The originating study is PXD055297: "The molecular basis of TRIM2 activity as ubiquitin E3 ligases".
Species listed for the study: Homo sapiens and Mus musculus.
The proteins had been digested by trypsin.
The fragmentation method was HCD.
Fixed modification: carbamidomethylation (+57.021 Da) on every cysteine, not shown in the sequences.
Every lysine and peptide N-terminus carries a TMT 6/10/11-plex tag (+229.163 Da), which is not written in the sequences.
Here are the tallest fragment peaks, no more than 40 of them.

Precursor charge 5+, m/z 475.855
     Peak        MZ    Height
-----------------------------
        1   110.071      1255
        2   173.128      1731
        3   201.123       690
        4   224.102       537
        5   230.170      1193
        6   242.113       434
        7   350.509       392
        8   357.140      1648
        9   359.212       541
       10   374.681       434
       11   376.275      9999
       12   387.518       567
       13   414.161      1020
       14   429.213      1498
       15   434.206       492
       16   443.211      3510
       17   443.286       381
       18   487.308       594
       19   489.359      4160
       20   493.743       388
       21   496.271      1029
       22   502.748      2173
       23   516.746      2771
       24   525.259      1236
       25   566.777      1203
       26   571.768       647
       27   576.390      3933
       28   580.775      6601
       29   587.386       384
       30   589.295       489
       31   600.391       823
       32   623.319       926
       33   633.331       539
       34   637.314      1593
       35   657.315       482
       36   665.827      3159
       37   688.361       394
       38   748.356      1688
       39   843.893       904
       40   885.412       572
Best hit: EHHDHFQIGPSGDISLK
Certainty: very high
Modifications: only the fixed ones | Elemental formula: C100[13C]8H165N27[15N]2O31 | Explained intensity: 81% | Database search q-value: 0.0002 | Protein match: FAT atypical cadherin 1 (Fat1, A0A1L1SQU7) | Protein positions: 2147-2163 | Organism: Mus musculus | Measured neutral mass: 2374.239 Da | Residues the ladder does not order: P10-D13
Ion assignments: 110.07 imm. H; 173.13 int(IS-CO); 201.12 int(IS); 224.10 int(GPS-H2O); 230.17 tag ion; 242.11 int(GPS); 357.14 int(PSGD); 359.21 b1; 374.68 b4^2; 376.28 y1; 387.52 b7^3; 434.21 b5-H2O^2; 443.21 b5^2; 489.36 y2; 496.27 b2; 516.75 b6^2; 571.77 b7-H2O^2; 576.39 y3; 580.78 b7^2; 633.33 b3; 637.31 b8^2; 657.32 b9-NH3^2; 665.83 b9^2; 748.36 b4; 843.89 b13^2; 885.41 b5
Probably co-isolated: SGLIHVGDELR (3+, m/z 475.61): 487.31 b3; 589.30 y5; 600.39 b4; 688.36 y6